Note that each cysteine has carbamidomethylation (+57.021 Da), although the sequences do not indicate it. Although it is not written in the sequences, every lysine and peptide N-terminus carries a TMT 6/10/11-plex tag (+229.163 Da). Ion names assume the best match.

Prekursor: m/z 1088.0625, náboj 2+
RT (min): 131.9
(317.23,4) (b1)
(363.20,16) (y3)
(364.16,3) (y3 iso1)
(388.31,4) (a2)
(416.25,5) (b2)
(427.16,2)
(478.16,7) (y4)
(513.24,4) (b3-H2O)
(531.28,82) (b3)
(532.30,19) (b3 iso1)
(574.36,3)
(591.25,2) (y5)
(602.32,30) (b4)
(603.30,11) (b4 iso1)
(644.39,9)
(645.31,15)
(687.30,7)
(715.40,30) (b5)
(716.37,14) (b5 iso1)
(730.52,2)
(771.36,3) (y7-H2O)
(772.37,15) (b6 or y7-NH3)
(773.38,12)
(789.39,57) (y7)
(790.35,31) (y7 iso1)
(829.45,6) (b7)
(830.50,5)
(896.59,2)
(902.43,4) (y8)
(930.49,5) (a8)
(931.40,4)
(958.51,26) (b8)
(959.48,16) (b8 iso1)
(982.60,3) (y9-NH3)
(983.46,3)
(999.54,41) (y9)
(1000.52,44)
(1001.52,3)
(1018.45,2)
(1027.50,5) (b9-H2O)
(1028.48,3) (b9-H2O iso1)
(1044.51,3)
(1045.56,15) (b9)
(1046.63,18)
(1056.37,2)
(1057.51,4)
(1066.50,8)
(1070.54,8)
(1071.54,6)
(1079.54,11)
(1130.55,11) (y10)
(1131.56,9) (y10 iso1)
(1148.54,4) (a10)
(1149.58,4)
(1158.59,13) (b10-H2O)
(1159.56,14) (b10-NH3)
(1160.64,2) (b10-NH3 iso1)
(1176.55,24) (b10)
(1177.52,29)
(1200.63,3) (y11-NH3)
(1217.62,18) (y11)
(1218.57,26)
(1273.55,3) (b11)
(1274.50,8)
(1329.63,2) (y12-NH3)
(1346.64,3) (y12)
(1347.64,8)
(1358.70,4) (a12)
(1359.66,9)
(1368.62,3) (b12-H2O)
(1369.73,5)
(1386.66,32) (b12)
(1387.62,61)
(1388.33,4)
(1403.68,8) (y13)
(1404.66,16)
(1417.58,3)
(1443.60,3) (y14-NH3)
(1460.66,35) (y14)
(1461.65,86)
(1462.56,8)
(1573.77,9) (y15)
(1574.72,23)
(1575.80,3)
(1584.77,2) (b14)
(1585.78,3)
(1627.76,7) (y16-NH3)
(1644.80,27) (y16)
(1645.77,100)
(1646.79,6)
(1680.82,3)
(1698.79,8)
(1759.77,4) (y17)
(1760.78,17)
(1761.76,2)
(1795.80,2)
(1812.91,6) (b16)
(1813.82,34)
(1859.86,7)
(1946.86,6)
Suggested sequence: SVDAIGGESMPIPTIDTSR
Posterior probability: 0.99
PTMs: only the fixed ones
Monoisotopic mass: 2174.1092 Da
Mass error: +0.6 ppm
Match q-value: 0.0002
Protein match: Poly(A) polymerase gamma (PAPOLG, Q9BWT3)
Protein positions: 684-702
Taxon: Homo sapiens

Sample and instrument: The sample comes from Homo sapiens. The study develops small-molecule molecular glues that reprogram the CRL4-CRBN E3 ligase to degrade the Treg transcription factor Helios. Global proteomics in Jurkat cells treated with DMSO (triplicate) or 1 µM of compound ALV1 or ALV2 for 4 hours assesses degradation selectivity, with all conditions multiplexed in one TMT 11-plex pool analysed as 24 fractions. Recorded for this sample: run type: fraction series; strain: Jurkat; material: cells; health: T-cell acute lymphoblastic leukemia cell line; time: 4 hours; tmt channels: vehicle (DMSO) x3, ALV1 1 µM, ALV2 1 µM; fraction: 4. Proteolysis was carried out with trypsin. Spectra from Orbitrap Fusion Lumos, fragmentation method CID. Low-resolution MS/MS; allow 0.5 m/z on fragment masses.